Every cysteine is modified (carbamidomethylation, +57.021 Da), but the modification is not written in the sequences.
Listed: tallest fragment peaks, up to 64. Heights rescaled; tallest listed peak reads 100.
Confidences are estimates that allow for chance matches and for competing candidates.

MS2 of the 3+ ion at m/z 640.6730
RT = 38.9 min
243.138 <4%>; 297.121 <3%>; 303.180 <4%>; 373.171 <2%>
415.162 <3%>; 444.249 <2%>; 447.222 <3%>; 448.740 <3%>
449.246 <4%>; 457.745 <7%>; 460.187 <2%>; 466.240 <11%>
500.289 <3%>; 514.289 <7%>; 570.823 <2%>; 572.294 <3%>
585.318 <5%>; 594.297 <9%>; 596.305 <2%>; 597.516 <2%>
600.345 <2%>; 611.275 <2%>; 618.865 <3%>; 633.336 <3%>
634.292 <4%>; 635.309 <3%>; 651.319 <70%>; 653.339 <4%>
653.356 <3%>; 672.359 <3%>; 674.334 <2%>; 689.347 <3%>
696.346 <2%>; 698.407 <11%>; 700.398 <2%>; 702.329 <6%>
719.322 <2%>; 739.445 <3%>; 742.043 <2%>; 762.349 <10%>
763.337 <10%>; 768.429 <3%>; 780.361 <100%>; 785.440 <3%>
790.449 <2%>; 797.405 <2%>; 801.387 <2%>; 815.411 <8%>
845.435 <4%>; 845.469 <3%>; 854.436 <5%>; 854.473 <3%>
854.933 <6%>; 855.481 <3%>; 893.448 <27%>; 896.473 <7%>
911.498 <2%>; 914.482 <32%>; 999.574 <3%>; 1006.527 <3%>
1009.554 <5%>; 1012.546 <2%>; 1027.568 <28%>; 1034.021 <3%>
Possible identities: {"IIDKEISDLIEGQYQR": "90%"}
Theoretical neutral mass: 1919.0000 Da | Mass error: -1.5 ppm | Intensity explained: 72% | Cleavages seen: 7 of 15 | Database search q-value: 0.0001 | Neutral mass: 1918.997 Da | Residues whose order the peaks leave open: I1-D8, Q15-R16
Peaks accounted for:
243.138 <4%> "none"; 297.121 <3%> "none"; 303.180 <4%> "y2"; 373.171 <2%> "int DKE"
415.162 <3%> "none"; 444.249 <2%> "none"; 447.222 <3%> "y7^2"; 448.740 <3%> "b8-H2O^2"
449.246 <4%> "none"; 457.745 <7%> "b8^2"; 460.187 <2%> "none"; 466.240 <11%> "y3"
500.289 <3%> "none"; 514.289 <7%> "b9^2"; 570.823 <2%> "b10^2"; 572.294 <3%> "none"
585.318 <5%> "none"; 594.297 <9%> "y4"; 596.305 <2%> "none"; 597.516 <2%> "none"
600.345 <2%> "none"; 611.275 <2%> "none"; 618.865 <3%> "none"; 633.336 <3%> "none"
634.292 <4%> "y5-NH3"; 635.309 <3%> "none"; 651.319 <70%> "y5"; 653.339 <4%> "none"
653.356 <3%> "none"; 672.359 <3%> "none"; 674.334 <2%> "none"; 689.347 <3%> "none"
696.346 <2%> "none"; 698.407 <11%> "none"; 700.398 <2%> "none"; 702.329 <6%> "none"
719.322 <2%> "none"; 739.445 <3%> "none"; 742.043 <2%> "none"; 762.349 <10%> "y6-H2O"
763.337 <10%> "y6-NH3"; 768.429 <3%> "none"; 780.361 <100%> "y6"; 785.440 <3%> "none"
790.449 <2%> "none"; 797.405 <2%> "none"; 801.387 <2%> "none"; 815.411 <8%> "none"
845.435 <4%> "none"; 845.469 <3%> "none"; 854.436 <5%> "none"; 854.473 <3%> "none"
854.933 <6%> "none"; 855.481 <3%> "none"; 893.448 <27%> "y7"; 896.473 <7%> "b8-H2O"
911.498 <2%> "none"; 914.482 <32%> "b8"; 999.574 <3%> "a9"; 1006.527 <3%> "y8"
1009.554 <5%> "b9-H2O"; 1012.546 <2%> "none"; 1027.568 <28%> "b9"; 1034.021 <3%> "none"

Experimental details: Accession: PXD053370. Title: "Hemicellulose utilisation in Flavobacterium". The sample was obtained from Flavobacterium sp. F52. Digestion protease: trypsin. MS instrument: Orbitrap Fusion.